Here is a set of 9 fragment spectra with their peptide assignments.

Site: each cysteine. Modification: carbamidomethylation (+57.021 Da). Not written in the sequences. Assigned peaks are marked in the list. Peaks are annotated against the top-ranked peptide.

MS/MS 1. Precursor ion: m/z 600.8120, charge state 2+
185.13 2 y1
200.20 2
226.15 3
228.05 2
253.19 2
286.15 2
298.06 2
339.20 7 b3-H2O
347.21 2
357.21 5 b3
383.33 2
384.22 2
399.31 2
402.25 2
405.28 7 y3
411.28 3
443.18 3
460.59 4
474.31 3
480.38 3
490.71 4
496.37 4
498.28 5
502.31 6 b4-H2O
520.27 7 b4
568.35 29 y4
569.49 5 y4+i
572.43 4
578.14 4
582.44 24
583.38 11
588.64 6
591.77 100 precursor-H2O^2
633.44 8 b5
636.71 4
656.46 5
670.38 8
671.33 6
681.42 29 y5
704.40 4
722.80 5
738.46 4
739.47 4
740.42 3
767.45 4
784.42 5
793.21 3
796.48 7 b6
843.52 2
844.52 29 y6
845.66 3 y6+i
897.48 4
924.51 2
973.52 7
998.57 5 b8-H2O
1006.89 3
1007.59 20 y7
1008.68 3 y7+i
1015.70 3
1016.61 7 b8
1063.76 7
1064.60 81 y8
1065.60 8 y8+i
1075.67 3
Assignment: K[Label:13C(6)15N(2)]GYYLYGYR[Label:13C(6)15N(4)] [near certain]
Precursor mass error: +0.0 ppm
Cleavages seen: 7 of 8
Neutral mass: 1199.609 Da

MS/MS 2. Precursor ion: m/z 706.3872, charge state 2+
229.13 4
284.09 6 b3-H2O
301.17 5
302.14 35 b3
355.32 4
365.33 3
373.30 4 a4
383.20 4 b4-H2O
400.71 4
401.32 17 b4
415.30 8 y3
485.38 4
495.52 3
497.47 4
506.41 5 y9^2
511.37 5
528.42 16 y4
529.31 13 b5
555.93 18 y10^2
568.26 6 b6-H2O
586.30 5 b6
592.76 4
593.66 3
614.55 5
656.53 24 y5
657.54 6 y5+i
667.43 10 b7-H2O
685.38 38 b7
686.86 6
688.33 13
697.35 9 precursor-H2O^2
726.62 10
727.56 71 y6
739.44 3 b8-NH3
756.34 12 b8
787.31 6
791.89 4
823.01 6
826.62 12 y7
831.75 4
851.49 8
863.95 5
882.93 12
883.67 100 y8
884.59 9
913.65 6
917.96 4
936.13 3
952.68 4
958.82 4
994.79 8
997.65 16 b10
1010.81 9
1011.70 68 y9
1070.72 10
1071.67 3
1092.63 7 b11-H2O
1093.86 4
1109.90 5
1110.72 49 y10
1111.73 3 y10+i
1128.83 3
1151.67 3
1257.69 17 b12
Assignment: DGEVQGVAQLLFK[Label:13C(6)15N(2)] [near certain]
Precursor mass error: +0.0 ppm
Cleavages seen: 9 of 12
Neutral mass: 1410.760 Da

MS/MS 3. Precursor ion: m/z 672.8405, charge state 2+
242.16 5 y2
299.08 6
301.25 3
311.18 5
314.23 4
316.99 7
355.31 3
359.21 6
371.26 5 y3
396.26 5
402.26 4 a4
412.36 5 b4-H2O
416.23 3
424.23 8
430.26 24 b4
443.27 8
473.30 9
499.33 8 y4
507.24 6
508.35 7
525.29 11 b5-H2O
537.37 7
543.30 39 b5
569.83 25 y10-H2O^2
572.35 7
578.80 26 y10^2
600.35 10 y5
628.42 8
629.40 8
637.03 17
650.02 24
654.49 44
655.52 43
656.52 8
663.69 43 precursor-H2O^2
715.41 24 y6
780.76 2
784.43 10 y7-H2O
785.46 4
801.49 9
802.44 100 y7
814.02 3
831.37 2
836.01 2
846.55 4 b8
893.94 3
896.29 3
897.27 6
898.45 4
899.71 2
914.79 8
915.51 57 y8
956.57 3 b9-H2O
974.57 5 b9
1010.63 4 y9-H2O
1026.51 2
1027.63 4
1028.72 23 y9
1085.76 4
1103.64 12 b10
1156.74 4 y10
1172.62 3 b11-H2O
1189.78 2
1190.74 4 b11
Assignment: STQLLSDTQESK[Label:13C(6)15N(2)] [near certain]
Precursor mass error: +0.3 ppm
Cleavages seen: 10 of 11
Neutral mass: 1343.666 Da

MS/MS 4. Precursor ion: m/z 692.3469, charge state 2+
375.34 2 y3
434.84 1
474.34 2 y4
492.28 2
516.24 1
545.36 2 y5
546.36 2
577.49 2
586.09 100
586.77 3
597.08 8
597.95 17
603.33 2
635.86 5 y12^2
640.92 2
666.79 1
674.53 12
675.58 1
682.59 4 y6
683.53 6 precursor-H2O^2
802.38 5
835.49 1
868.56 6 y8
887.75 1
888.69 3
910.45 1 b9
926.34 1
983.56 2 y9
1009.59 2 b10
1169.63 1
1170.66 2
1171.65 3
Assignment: LTGEDGEHAVLSR [very likely]
Precursor mass error: +0.2 ppm
Cleavages seen: 7 of 12
Neutral mass: 1382.679 Da
Termini: one end was not made by the enzyme

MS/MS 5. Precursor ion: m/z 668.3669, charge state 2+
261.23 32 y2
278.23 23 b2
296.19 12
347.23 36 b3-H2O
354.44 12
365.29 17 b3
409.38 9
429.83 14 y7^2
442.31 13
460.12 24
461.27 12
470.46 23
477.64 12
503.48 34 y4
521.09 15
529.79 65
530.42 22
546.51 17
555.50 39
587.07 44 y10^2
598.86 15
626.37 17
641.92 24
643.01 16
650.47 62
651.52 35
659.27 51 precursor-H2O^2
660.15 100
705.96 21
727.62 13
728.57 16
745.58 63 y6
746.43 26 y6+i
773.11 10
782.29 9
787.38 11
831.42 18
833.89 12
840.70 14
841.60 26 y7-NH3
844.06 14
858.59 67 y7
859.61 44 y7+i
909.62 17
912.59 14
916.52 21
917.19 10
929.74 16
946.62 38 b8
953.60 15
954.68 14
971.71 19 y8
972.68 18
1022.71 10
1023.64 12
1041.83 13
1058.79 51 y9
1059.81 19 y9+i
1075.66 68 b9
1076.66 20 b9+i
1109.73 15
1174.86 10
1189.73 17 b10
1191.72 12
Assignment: YNSILNKLENK [near certain]
Precursor mass error: -0.1 ppm
Cleavages seen: 9 of 10
Neutral mass: 1334.719 Da
Termini: one end was not made by the enzyme

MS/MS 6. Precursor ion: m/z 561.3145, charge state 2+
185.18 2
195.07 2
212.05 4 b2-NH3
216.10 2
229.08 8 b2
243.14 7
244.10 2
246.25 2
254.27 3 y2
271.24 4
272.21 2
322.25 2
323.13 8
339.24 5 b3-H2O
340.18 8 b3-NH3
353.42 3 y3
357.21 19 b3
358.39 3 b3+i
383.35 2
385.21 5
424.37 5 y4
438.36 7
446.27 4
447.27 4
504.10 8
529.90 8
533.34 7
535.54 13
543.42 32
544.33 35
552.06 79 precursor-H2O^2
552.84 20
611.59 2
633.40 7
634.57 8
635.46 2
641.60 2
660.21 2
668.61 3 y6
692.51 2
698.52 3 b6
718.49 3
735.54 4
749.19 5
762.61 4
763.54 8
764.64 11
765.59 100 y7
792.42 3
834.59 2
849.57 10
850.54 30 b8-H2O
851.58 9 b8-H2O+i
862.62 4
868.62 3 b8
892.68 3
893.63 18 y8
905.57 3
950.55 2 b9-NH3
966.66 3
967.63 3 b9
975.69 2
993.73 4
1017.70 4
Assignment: NNQPLMAVVK[Label:13C(6)15N(2)] [near certain]
Precursor mass error: -0.9 ppm
Cleavages seen: 7 of 9
Neutral mass: 1120.614 Da

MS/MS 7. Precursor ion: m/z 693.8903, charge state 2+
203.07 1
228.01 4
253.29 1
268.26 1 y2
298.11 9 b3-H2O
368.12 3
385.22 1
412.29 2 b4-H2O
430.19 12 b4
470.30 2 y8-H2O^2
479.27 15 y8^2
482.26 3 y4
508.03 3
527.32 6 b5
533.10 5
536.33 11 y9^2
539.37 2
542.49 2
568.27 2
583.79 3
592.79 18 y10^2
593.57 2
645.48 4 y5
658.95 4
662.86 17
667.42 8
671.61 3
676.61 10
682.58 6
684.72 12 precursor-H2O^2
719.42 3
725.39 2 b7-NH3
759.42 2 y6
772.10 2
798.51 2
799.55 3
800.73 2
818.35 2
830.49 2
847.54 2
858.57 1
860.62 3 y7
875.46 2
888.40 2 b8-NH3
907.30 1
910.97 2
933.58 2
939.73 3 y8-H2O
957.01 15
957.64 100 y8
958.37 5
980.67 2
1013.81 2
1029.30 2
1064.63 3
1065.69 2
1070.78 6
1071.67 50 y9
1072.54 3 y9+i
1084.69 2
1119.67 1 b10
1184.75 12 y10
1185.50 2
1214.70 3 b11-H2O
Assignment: TTINPTNYTLLK[Label:13C(6)15N(2)] [near certain]
Precursor mass error: +1.1 ppm
Cleavages seen: 8 of 11
Neutral mass: 1385.766 Da

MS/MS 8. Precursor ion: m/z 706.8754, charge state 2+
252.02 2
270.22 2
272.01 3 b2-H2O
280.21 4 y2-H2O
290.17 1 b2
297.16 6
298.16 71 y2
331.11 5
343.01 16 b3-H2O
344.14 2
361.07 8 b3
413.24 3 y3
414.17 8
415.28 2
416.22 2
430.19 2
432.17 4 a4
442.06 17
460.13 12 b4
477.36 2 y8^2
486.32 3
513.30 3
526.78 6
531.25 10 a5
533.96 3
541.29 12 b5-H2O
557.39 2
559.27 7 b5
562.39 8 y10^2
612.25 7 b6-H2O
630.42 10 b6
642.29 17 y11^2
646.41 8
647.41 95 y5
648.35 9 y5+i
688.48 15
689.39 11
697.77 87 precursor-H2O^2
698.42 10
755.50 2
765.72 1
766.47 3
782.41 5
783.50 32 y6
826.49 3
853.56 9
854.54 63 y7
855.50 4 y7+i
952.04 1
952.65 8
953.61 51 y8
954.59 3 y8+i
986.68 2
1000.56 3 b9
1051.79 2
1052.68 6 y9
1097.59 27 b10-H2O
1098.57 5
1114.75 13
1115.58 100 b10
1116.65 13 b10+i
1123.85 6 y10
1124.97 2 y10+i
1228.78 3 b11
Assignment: ECAVVAK[Label:13C(6)15N(2)]PHDIR[Label:13C(6)15N(4)] [near certain]
Precursor mass error: +0.1 ppm
Cleavages seen: 10 of 11
Neutral mass: 1411.736 Da

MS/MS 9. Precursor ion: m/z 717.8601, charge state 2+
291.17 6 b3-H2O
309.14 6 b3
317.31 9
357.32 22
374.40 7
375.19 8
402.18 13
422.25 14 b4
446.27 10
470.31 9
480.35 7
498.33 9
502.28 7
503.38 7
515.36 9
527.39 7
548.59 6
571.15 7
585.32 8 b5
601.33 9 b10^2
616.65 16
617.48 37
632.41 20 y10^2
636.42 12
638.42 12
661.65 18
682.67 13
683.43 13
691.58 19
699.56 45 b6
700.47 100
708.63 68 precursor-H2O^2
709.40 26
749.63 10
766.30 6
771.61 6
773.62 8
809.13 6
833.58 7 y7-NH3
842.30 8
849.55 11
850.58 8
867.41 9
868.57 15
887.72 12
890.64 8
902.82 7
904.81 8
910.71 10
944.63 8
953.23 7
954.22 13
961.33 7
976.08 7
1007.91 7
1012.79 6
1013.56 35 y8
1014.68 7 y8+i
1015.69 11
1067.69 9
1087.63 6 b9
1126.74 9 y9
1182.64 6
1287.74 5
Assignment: GNHIYNQFINSK [near certain]
Precursor mass error: +0.3 ppm
Cleavages seen: 7 of 11
Neutral mass: 1433.706 Da
Termini: one end was not made by the enzyme

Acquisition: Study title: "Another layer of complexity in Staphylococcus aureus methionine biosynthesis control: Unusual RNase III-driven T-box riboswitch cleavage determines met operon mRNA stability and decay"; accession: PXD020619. Material from Staphylococcus aureus subsp. aureus str. Newman was analysed. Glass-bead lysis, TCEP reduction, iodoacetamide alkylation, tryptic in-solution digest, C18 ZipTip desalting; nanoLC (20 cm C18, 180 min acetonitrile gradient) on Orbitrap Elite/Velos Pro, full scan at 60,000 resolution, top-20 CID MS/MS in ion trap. Digestion: trypsin. Fragments were measured at unit resolution, so match them within 0.5 m/z.